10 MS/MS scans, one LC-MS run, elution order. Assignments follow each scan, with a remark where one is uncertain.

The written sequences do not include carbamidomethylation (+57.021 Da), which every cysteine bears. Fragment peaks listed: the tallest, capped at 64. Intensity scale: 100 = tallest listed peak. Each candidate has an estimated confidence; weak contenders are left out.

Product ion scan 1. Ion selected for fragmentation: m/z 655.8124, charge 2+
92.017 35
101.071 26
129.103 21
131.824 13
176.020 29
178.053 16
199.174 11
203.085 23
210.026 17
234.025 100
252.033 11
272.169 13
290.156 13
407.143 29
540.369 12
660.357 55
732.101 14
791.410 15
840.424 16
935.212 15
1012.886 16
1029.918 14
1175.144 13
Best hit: M[+15.9949]MQLMPPGHPR (0.55); MM[+15.9949]QLMPPGHPR (0.35)
Protein's organism: Leishmania tarentolae
Marked peaks for the first candidate:
ion	m/z
y6	660.36
b3	407.14
Q immonium	101.07
y7	791.41
y2	272.17

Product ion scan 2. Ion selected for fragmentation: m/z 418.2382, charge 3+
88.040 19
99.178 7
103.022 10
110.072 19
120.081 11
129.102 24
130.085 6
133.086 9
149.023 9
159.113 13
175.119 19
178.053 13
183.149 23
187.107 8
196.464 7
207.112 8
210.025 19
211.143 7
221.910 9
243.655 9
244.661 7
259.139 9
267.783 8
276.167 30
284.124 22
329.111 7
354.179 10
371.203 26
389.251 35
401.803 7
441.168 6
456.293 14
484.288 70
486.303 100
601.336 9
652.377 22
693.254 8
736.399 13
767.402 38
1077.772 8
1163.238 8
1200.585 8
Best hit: VRDLPADPITR (0.99)
Protein's organism: Leishmania tarentolae | Order taken from the database: V1-D3, P5-A6
Marked peaks:
ion	m/z
y4	486.30
b4	484.29
b7	767.40
y3	389.25
y2	276.17
b3	371.20
int(LP-CO)	183.15
int(PAD)	284.12
b6	652.38
D immonium	88.04
y1	175.12
a4	456.29
b2-NH3²⁺	120.08
b3-NH3	354.18
y4²⁺	243.66
y5	601.34
y2-NH3	259.14
int(LP)	211.14

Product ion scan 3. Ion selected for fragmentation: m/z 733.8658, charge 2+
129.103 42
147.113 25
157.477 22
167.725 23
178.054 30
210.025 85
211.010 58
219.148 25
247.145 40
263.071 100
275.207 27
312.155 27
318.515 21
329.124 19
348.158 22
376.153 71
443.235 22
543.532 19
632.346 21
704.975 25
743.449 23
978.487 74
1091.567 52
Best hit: M[+15.9949]DLIDDQMLTKK (0.90)
Protein's organism: Leishmania tarentolae | Order taken from the database: M1-D2, D5-T10
Marked peaks:
ion	m/z
b2	263.07
y8	978.49
b3	376.15
y9	1091.57
y1-H2O	129.10
y2	275.21
b3-CH4SO	312.16
y1	147.11
a3	348.16

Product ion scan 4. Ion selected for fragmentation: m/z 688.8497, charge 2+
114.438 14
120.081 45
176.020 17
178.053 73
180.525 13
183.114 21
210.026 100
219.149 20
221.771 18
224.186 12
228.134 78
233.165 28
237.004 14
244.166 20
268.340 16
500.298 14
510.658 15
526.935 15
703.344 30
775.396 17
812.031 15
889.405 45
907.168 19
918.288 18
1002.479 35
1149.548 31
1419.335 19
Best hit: GAVFLDAPMSGSPK (0.90)
Protein's organism: Leishmania tarentolae | Order taken from the database: G1-V3, D6-A7, P8-S12, P13-K14
Marked peaks:
ion	m/z
b3	228.13
y9	889.41
F immonium	120.08
y10	1002.48
y11	1149.55
y7	703.34
y2	244.17

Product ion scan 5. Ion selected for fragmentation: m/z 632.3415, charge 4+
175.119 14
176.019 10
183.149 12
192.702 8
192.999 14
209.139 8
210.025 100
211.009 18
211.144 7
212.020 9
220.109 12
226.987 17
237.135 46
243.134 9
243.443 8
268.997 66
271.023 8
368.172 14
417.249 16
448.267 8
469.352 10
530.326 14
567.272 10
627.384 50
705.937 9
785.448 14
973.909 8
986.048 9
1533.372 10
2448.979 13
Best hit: VHMAQYEALKAKELESAPLIER (0.90)
Protein's organism: Leishmania tarentolae | Order taken from the database: V1-H2, Y6-E15, S16-A17, I20-E21
Marked peaks:
ion	m/z
y5	627.38
b2	237.14
y3	417.25
b3	368.17
y7	785.45
y4	530.33
y1	175.12
b4²⁺	220.11
b5	567.27
a2	209.14

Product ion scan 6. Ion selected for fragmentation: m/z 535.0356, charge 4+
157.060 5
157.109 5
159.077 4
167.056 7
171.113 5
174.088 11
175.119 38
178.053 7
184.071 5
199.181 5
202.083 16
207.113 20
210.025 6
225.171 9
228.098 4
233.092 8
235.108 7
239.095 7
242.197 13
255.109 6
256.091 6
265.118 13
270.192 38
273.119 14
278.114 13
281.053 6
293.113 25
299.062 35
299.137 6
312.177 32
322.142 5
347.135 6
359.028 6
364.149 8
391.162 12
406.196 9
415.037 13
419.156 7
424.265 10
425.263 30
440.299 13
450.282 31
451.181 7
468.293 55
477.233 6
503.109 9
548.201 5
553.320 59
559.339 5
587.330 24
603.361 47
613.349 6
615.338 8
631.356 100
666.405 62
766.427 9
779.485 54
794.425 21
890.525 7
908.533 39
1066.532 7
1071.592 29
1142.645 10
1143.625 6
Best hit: RIPTYYNSAYELIQLHR (0.99)
Protein's organism: Leishmania tarentolae | Order taken from the database: R1-I2, P3-T4, S8-A9
Marked peaks:
ion	m/z
b5	631.36
y5	666.41
y4	553.32
b4	468.29
y6	779.49
a5	603.36
y7	908.53
b2	270.19
y1	175.12
y2	312.18
b4-H2O	450.28
y3	425.26
y8	1071.59
int(YE)	293.11
b6	794.43
int(AY-CO)	207.11
int(NS)	202.08
int(NSA)	273.12
int(YN)	278.11
a4	440.30
a2	242.20
int(TY)	265.12
int(NS-CO)	174.09
a6	766.43
int(YEL)	406.20
int(AYE)	364.15
y10²⁺	615.34
int(AY)	235.11
y7-H2O	890.53
b9	1066.53
int(SAYE)	451.18
int(AYEL)	477.23
b5-H2O	613.35
int(NSA-H2O)	255.11
int(NS-H2O)	184.07
int(SAY)	322.14
y1-H2O	157.11
int(SA)	159.08

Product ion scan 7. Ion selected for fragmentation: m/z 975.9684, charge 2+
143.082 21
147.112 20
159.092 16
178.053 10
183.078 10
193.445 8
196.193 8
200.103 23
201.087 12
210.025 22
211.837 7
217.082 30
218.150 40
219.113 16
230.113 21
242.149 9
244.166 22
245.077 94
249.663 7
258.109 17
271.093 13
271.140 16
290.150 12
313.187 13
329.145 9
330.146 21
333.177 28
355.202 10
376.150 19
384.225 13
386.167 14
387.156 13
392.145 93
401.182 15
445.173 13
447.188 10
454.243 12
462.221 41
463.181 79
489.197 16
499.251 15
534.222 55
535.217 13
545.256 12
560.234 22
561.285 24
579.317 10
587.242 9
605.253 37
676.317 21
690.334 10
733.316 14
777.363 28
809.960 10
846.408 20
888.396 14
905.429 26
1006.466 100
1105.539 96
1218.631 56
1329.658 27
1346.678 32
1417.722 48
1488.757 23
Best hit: DEFAAAQLVTQTDVEDAK (0.99)
Protein's organism: Leishmania tarentolae | Order taken from the database: D1-E2
Marked peaks:
ion	m/z
y9	1006.47
y10	1105.54
b2	245.08
b3	392.15
b4	463.18
y11	1218.63
b5	534.22
y13	1417.72
y4	462.22
y2	218.15
b6	605.25
y12	1346.68
a2	217.08
y3	333.18
y7	777.36
y12-NH3	1329.66
y8	905.43
y5	561.29
y14	1488.76
int(AQ)	200.10
int(TQ)	230.11
y6	676.32
int(AA)	143.08
b8	846.41
y1	147.11
int(FA)	219.11
int(AAQ)	271.14
y8-NH3	888.40
b7	733.32
b4-H2O	445.17
int(AQL)	313.19
int(AAQL)	384.23
int(FAA)	290.15
int(QL)	242.15
b6-H2O	587.24

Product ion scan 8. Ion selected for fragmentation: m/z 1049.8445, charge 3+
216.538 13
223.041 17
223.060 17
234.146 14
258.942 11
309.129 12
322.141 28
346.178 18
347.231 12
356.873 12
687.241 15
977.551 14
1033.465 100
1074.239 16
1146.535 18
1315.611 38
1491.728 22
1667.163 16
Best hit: GYTLWNEHRGTPPFPTFIPSEEEDLSK (0.90)
Protein's organism: Leishmania tarentolae | Order taken from the database: G1-T3, L4-T11, P12-F14, P15-I18, P19-D24, S26-K27
Marked peaks:
ion	m/z
y9	1033.47
b11	1315.61
b3	322.14
y13	1491.73
int(FPT)	346.18
y2	234.15
y3	347.23

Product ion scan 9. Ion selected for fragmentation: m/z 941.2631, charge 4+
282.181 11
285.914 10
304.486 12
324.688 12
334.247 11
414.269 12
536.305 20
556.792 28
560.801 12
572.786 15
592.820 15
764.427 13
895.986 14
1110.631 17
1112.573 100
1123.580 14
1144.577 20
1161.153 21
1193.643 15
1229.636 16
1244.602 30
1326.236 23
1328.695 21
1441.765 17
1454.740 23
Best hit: LAPIETSMRTEVLPVVIRPPTSYVPNHEVFLEK (0.60)
Marked peaks:
ion	m/z
y9	1112.57
y9²⁺	556.79
b12	1328.70
y20²⁺	1161.15
y4	536.31
b13	1441.77
b11	1229.64
y10-H2O	1193.64
y6	764.43
b3	282.18

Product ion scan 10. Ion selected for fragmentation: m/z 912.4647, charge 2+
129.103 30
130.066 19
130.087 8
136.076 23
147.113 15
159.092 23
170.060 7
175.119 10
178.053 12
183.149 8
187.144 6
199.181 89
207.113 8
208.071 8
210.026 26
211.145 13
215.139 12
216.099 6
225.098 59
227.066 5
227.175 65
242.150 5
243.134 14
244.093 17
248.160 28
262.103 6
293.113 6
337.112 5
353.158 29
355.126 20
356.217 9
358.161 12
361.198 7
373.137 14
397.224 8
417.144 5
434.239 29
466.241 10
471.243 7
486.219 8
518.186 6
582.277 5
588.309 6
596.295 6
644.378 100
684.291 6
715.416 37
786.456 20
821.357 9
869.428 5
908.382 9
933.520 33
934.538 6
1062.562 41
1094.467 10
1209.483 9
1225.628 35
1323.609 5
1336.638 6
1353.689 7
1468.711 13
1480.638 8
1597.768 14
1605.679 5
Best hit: LLEDQYEFAAPLWTK (0.99)
Protein's organism: Leishmania tarentolae | Order taken from the database: P11-L12
Marked peaks:
ion	m/z
y5	644.38
a2	199.18
b2	227.18
y9	1062.56
y6	715.42
y10	1225.63
y8	933.52
y1-H2O	129.10
y3	434.24
y2	248.16
Y immonium	136.08
W immonium	159.09
y7	786.46
int(EDQ-H2O)	355.13
int(DQ)	244.09
y1	147.11
y13	1597.77
int(EDQ)	373.14
int(LE)	243.13
int(PL)	211.15
y12	1468.71
int(LED)	358.16
int(LE-CO)	215.14
b3	356.22
y1-NH3	130.09
int(PLW)	397.22
int(PL-CO)	183.15
int(LEDQ)	486.22
b4	471.24
y11	1353.69
int(YE)	293.11
int(DQ-CO)	216.10
b5-NH3	582.28

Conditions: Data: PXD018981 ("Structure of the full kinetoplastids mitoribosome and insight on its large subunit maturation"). The study covers Leishmania tarentolae and Trypanosoma cruzi cruzi. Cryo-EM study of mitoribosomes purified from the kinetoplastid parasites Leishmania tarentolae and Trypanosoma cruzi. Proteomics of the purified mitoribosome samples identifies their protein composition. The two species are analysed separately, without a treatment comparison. Proteolysis was carried out with trypsin. The instrument was Q Exactive.